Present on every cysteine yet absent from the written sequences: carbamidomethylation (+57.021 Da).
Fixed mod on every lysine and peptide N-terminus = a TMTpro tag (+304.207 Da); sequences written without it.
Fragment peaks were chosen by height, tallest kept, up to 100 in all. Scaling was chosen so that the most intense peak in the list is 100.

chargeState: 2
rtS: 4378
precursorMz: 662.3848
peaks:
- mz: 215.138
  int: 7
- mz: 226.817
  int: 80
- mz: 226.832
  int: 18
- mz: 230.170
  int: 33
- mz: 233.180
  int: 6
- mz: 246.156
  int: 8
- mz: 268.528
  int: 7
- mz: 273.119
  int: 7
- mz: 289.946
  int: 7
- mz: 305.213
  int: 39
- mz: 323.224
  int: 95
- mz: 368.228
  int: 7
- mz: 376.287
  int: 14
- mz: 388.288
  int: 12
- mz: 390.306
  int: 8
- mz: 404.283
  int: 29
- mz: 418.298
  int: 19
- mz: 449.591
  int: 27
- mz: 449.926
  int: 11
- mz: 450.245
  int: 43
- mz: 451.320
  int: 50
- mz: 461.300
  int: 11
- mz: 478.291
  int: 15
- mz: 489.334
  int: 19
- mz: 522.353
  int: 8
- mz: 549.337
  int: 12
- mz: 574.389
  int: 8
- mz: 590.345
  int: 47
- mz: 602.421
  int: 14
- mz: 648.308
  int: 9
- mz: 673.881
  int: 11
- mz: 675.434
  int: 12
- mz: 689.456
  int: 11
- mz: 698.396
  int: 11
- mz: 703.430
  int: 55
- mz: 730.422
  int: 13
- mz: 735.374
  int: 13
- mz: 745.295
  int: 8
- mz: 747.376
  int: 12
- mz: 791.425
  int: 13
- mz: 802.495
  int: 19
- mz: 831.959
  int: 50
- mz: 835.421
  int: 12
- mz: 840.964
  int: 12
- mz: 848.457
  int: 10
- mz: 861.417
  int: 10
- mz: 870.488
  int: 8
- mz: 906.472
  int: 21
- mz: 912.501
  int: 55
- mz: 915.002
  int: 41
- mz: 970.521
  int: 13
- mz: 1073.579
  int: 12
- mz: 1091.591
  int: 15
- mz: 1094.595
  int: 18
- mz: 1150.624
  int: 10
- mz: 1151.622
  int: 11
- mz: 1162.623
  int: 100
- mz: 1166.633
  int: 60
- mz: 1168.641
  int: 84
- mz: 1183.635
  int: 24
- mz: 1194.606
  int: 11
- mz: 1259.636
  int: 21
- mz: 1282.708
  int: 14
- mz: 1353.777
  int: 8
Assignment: LALSMTIDR 0.90
Elemental formula: C51[13C]7H103N13[15N]2O17S
Matched intensity: 11%
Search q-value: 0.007
Neutral mass: 1322.755 Da
Stretches of unproven order: M5-R9
Annotated peaks:
y2-17: 273.119
cleaved tag: 305.213
a1: 390.306
b1: 418.298
b2: 489.334
b3: 602.421
b4: 689.456
b5-18: 802.495
y7: 835.421
y8: 906.472

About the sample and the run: Enzyme used for proteolysis: trypsin. Data were collected on Orbitrap Fusion Lumos.